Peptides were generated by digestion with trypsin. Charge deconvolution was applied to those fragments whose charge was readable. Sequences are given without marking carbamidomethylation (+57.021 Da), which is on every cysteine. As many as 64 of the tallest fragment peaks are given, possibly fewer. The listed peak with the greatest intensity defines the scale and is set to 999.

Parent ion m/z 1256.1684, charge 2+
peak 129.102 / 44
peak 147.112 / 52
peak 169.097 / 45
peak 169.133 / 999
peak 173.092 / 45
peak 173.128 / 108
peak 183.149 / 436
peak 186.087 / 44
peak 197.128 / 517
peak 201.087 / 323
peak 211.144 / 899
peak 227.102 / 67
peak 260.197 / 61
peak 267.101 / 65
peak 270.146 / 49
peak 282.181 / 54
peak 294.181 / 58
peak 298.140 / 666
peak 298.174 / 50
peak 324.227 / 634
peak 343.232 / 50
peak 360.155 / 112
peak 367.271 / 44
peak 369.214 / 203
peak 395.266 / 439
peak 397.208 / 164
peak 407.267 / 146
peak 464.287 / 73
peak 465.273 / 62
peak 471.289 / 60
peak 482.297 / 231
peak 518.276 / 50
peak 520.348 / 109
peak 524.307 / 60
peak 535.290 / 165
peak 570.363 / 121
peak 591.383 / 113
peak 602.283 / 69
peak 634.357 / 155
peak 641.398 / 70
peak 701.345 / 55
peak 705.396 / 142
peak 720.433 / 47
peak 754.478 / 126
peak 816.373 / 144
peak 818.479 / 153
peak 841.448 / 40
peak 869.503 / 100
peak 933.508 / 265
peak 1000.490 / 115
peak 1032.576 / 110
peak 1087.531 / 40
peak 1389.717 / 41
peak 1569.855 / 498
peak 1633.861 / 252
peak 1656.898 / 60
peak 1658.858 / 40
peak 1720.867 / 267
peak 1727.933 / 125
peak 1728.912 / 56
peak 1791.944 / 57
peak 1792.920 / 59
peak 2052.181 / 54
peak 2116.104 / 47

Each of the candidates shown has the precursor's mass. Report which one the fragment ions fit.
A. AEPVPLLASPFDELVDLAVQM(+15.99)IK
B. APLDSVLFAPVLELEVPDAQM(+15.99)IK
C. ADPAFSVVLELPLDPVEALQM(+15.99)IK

A - AEPVPLLASPFDELVDLAVQM(+15.99)IK.

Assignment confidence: high
Fragment annotation:
129.102 → y1-H2O+
147.112 → y1+
173.092 → a2+
201.087 → b2+
260.197 → y2+
270.146 → a3+
294.181 → PVP internal
298.140 → b3+
324.227 → PLL internal
343.232 → y3-CH4SO+
360.155 → PFD internal
369.214 → a4+
395.266 → PLLA internal
397.208 → b4+
407.267 → PVPL internal
471.289 → y4-CH4SO+
482.297 → PLLAS internal
520.348 → PVPLL internal
535.290 → y4+
570.363 → y5-CH4SO+
591.383 → PVPLLA internal
602.283 → PFDEL internal
634.357 → y5+
641.398 → y6-CH4SO+
705.396 → y6+
720.433 → b7+
754.478 → y7-CH4SO+
818.479 → y7+
869.503 → y8-CH4SO+
933.508 → y8+
1032.576 → y9+
1389.717 → y12+
1569.855 → y14-CH4SO+
1633.861 → y14+
1720.867 → y15+